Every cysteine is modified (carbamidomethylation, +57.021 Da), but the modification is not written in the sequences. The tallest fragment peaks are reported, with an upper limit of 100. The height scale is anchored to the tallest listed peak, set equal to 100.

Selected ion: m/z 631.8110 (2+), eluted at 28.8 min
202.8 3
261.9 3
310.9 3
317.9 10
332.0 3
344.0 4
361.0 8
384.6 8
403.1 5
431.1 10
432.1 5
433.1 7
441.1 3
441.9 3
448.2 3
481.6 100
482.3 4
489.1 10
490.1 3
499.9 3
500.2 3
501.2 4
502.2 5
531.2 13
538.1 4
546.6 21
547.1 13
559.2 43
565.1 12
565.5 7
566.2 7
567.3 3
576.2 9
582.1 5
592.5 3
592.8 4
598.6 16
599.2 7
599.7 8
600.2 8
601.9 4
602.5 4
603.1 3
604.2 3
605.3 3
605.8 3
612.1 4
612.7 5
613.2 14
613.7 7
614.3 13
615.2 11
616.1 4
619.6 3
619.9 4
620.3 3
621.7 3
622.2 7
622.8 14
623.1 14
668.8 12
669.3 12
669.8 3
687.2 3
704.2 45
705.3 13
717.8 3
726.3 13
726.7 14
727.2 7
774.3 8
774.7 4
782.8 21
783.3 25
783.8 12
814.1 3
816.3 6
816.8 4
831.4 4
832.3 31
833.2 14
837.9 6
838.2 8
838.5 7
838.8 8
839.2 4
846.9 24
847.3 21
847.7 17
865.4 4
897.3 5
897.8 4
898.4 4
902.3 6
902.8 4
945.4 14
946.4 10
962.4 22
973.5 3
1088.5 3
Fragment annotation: y3 = 361.0, y5 = 489.1, y6 = 576.2, y8 = 704.2, y9 = 832.3, y10 = 945.4, y11^2 = 546.6, b3 = 317.9, b4 = 431.1, b5 = 559.2, b8 = 774.3, b9 = 831.4, b10 = 902.3, b11 = 973.5, b12 = 1088.5, b6-NH3 = 613.2, b7-H2O = 669.3, a4 = 403.1, a5 = 531.2, parent-H2O^2 = 622.8, y5+i = 490.1, y8+i = 705.3, y9+i = 833.2, y10+i = 946.4
ID: VAM(+15.99)IQAGSGAADR
Confidence: 99%
Competing matches: none found
Modifications: oxidation on M3 | Chemical formula: C50H87N17O19S | Matched intensity: 34% | Backbone bonds with an ion: 10 of 12 | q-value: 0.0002 | Order taken from the database: V1-A2, A6-G7

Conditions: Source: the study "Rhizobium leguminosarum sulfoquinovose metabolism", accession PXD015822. The biological source of the sample is Rhizobium cf. leguminosarum. Experimental condition: material: whole cell lysate; treatment: sulfoquinovose. Proteolytic enzyme: trypsin. Acquired on LTQ Orbitrap Elite with CID. Fragment tolerance: 0.5 m/z.